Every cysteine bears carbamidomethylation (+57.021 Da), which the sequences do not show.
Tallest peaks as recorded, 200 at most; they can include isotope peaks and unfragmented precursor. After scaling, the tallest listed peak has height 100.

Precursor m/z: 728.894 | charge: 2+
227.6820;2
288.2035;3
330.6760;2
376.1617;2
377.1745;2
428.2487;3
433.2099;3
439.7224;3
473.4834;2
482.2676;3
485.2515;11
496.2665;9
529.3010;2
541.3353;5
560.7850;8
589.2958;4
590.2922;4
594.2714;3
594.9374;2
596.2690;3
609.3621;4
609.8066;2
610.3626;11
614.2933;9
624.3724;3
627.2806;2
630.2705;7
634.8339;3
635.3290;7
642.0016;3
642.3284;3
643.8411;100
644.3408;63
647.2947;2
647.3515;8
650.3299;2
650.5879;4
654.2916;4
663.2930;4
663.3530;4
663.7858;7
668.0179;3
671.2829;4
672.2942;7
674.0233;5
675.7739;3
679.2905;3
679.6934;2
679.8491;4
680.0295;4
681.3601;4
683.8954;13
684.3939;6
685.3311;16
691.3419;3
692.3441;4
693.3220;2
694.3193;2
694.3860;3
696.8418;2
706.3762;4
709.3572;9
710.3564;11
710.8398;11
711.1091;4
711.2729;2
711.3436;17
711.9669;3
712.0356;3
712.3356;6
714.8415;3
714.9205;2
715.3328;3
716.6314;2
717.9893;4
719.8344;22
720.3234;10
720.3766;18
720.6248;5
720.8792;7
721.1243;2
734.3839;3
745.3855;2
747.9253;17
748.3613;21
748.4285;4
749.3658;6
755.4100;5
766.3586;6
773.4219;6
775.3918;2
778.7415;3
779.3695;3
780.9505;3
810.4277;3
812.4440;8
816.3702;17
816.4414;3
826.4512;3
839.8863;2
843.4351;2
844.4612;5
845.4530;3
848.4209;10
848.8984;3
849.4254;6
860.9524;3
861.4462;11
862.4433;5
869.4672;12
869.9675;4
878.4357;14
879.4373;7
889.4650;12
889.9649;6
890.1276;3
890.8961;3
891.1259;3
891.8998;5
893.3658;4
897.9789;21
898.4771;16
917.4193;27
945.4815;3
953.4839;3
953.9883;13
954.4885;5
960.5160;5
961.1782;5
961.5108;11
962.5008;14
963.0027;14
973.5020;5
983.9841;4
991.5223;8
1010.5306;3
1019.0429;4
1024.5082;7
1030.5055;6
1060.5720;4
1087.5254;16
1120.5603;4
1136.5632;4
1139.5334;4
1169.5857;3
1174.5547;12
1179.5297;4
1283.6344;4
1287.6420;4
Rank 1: GIPEVINSPFDLR
Match probability: 99%
Lower-ranked matches: n/a
Formula: C66H105N17O20 | Bonds covered: 7 of 12
Fragment matches:
288.2035,y2
647.3515,y5
734.3839,y6
848.4209,y7
961.5108,y8
1060.5720,y9
643.8411,y11++
609.3621,b6
1169.5857,b11
634.8339,y11-H2O++
635.3290,y11-NH3++
706.3762,b7-NH3
720.3766,p-NH3++
644.3408,y11++ isotope
720.8792,p-NH3++ isotope
849.4254,y7 isotope

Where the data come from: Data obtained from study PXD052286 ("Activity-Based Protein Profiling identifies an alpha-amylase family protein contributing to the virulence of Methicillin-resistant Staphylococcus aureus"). Derived from Staphylococcus aureus. Sample conditions: strain: USA300 JE2; material: cells; medium: tryptic soy agar with 100 mM MgCl2; time: 24 h growth; extract: streptavidin enrichment of probe-labelled proteins. enzyme=trypsin. Data were collected with CID fragmentation on LTQ Orbitrap.